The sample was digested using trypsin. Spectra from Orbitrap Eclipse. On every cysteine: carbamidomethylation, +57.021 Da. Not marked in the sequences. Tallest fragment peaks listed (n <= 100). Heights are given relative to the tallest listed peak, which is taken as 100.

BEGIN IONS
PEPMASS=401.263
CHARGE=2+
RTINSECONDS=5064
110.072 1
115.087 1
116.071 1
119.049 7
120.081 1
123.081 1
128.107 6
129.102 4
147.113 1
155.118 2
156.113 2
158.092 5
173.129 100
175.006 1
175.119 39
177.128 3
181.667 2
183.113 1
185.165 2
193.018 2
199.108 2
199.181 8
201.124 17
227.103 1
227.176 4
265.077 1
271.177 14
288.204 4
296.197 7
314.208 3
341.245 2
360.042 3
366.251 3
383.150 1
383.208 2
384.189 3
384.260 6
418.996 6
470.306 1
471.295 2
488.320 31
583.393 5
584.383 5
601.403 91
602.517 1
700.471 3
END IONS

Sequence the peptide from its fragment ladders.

The precursor's neutral mass is 800.511 Da, given m/z 401.263 and charge 2+.

Reading the y ions from the C-terminus, with water plus a proton (19.018) as the start:
y1 175.119: +156.101 = R
y2 288.204: +113.085 = L/I
y4 488.320: +200.116 = a gap that could be L/I + S, or T + V
y5 601.403: +113.083 = L/I
y6 700.471: +99.068 = V
MH+ - last y ion: 101.05 = T

b-ion series, N-terminus onward, starting at 1.007 (a proton):
b2 201.124: +200.117 = a gap that could be L/I + S, or T + V
b3 314.208: +113.084 = L/I

Together the steps give TVL[200.116]LR, with each open stretch written as its mass. Read L as L or I.

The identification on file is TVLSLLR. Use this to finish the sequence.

200.116: SL, 200.116 by calculation
The whole peptide comes to 800.512 Da, against 800.511 measured.

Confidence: 0.99
Peak identities: a2 at 173.13, y5 at 601.40, y1 at 175.12, y4 at 488.32, b2 at 201.12, y2-NH3 at 271.18, int LL-CO at 199.18, b3-H2O at 296.20, y3-NH3 at 384.26, y1-NH3 at 158.09, y5-H2O at 583.39, y5-NH3 at 584.38, int LL at 227.18, y2 at 288.20, b3 at 314.21, y6 at 700.47, y4-NH3 at 471.30, y4-H2O at 470.31, b2-H2O at 183.11